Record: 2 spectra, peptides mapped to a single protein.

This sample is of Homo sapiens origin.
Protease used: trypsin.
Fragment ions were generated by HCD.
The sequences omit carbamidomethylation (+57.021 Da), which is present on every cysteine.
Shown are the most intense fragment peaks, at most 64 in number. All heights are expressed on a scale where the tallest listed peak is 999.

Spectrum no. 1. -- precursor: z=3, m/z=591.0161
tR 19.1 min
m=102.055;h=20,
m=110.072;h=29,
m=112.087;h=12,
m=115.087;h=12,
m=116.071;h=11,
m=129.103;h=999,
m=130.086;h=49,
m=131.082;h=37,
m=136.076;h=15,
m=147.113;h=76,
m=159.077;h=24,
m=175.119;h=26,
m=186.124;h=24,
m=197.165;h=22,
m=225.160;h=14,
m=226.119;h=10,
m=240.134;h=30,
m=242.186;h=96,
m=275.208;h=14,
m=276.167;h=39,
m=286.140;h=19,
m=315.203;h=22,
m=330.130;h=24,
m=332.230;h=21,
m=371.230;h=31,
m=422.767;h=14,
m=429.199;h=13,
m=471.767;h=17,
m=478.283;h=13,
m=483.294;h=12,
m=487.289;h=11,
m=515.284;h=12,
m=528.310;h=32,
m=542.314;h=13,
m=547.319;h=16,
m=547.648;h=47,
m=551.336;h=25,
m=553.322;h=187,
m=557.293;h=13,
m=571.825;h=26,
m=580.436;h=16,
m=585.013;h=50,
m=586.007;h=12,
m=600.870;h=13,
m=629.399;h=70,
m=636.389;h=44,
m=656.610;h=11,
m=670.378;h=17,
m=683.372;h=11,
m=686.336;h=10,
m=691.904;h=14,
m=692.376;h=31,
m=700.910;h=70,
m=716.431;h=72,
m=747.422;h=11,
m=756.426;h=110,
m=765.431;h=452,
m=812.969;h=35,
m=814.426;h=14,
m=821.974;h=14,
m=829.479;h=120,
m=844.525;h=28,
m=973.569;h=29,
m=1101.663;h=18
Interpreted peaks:
y1 147.113
y2 275.208
y3 332.230
y6 629.399
y6^2+ 315.203
y7 716.431
y8 844.525
y8^2+ 422.767
y9 973.569
y9^2+ 487.289
y10 1101.663
y10^2+ 551.336
y11^2+ 600.870
y12^2+ 636.389
y13^2+ 700.910
y14^2+ 765.431
y15^2+ 829.479
y15^3+ 553.322
b2 242.186
b3 371.230
b6 670.378
b9^2+ 528.310
b10^2+ 571.825
b15^2+ 812.969
y1-18 129.103
y1-17 130.086
y9-18^2+ 478.283
y13-18^2+ 691.904
y14-18^2+ 756.426
b2-17 225.160
prec-18^3+ 585.013
int. GK 186.124
int. EEA 330.130
int. EEAV 429.199
int. PSLGK 483.294
imm. E 102.055
Proposed sequence: IKEEAVKEKSPSLGKK
ID confidence: near certain

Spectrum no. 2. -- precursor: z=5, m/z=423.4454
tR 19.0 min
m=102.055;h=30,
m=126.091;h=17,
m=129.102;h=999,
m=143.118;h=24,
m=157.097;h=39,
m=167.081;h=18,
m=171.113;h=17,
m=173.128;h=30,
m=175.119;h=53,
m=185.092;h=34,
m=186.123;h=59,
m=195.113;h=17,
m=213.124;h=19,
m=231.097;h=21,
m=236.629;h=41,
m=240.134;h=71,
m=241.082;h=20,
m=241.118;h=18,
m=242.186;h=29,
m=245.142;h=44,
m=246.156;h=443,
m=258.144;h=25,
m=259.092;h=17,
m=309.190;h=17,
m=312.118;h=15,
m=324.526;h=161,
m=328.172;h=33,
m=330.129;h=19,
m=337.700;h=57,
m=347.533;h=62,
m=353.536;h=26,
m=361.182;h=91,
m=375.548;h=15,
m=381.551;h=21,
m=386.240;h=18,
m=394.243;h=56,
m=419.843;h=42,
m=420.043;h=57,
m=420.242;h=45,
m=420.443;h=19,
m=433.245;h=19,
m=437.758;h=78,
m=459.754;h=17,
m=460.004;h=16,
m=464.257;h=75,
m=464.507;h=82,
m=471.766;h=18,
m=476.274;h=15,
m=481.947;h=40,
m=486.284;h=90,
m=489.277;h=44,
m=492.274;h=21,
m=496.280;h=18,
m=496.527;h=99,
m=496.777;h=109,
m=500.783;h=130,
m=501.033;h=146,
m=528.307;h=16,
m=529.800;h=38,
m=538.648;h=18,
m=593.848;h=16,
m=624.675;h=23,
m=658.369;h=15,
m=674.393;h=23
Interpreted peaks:
y1 175.119
y2 246.156
y3 361.182
y4 489.277
y4^2+ 245.142
y5^2+ 309.190
y6 674.393
y6^2+ 337.700
y7^2+ 394.243
y8^2+ 437.758
y9^2+ 486.284
y9^3+ 324.526
y10^2+ 529.800
y10^3+ 353.536
y11^2+ 593.848
y12^2+ 658.369
y13^3+ 481.947
y15^3+ 538.648
y17^3+ 624.675
b2 242.186
b8^2+ 464.257
b9^2+ 528.307
b10^3+ 381.551
y4-17^2+ 236.629
prec-18^5+ 419.843
prec-17^5+ 420.043
int. AV-28 143.118
int. SP-28 157.097
int. SP-18 167.081
int. AV 171.113
int. SP 185.092
int. GK 186.123
int. EE-28 231.097
int. KE-18 240.134
int. EE-18 241.082
int. KE 258.144
int. EE 259.092
int. EEA-18 312.118
int. EEA 330.129
int. KEK 386.240
imm. E 102.055
prec-17^5+ 13C 420.242
prec-17^5+ 13C2 420.443
Proposed sequence: IKEEAVKEKSPSLGKKDAR
ID confidence: near certain

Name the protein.
Ribosomal L1 domain-containing protein 1 (RSL1D1, O76021).

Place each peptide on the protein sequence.
IKEEAVKEKSPSLGKK (434-449), IKEEAVKEKSPSLGKKDAR (434-452).

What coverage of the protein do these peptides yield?
They cover 4% of the protein, 19 of its 490 residues.